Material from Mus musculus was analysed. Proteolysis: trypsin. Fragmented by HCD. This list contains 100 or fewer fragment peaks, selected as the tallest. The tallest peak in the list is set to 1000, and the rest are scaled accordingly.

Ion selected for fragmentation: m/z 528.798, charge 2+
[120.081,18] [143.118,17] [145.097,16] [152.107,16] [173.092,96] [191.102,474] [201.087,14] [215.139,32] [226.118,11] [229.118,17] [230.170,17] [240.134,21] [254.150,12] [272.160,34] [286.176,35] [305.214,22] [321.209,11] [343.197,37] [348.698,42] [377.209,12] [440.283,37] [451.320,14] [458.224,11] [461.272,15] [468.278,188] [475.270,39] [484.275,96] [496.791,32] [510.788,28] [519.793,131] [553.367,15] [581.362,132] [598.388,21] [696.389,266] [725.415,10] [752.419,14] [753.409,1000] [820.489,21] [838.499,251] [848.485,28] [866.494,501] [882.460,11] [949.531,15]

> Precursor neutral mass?
The m/z less the proton mass (1.00728), all multiplied by 2, is 1055.581 Da.

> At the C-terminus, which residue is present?
The residue is alanine (A).

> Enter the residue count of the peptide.
It contains 7 residues.

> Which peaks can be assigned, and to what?
y2-H2O (173.092), y2 (191.102), int. LT (215.139), int. LD (229.118), int. GLT-H2O (254.150), int. GLT (272.160), y3-H2O (286.176), tag ion (305.214), y4-H2O (343.197), a1 (440.283), y5-H2O (458.224), b1 (468.278), prec-H2O^2 (519.793), a2 (553.367), b2 (581.362), b3 (696.389), a4 (725.415), b4 (753.409), a5 (838.499), b5-H2O (848.485), b5 (866.494), b6-H2O (949.531)

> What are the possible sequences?
[+304.2071]-YLDGLTA
Assignment confidence: 98%

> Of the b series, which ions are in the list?
b1, b2, b3, b4 and b5.